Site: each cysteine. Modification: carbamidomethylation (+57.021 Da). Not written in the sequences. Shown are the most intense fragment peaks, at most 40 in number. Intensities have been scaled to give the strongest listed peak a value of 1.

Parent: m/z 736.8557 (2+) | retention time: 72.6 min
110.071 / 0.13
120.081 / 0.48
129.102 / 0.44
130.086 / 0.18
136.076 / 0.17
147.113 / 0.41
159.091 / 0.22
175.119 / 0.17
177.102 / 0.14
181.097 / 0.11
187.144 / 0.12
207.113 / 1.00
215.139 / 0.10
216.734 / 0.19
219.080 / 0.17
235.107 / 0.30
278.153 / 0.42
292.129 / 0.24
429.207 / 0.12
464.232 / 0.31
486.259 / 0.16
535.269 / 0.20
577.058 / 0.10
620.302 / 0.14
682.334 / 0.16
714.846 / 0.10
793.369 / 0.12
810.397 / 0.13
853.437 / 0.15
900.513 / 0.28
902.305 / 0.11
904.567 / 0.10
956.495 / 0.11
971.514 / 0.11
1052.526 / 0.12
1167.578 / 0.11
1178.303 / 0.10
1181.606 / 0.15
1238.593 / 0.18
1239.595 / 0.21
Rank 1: SFGEK(gg)QFAWMK
Probability correct: 0.99
Formula: C68H97N17O18S; Calculated monoisotopic mass: 1471.6918 Da; Error: +3.4 ppm; Matched intensity: 63%; Bonds covered: 9 of 10; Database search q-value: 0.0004; Protein match: 2-hydroxyacid dehydrogenase (A0A0F7SIV3); Protein's organism: Phaffia rhodozyma; Precursor neutral mass: 1471.697 Da
Identified fragments: [(147.113, "y1"), (278.153, "y2"), (464.232, "y3"), (535.269, "y4"), (682.334, "y5"), (810.397, "y6"), (1052.526, "y7"), (1238.593, "y9"), (235.107, "b2"), (292.129, "b3"), (129.102, "y1-H2O"), (130.086, "y1-NH3"), (793.369, "y6-NH3"), (207.113, "a2"), (429.207, "int(GEK(gg))"), (120.081, "F immonium"), (159.091, "W immonium"), (1239.595, "y9 isotope")]

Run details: Biological source: Phaffia rhodozyma. Experimental condition: strain: CBS 6938; material: cells; time: 12 h culture; extract: K-ε-GG ubiquitin remnant peptide enrichment. Digestion of the proteins employed trypsin. Instrument: Q Exactive HF-X (fragmentation by HCD).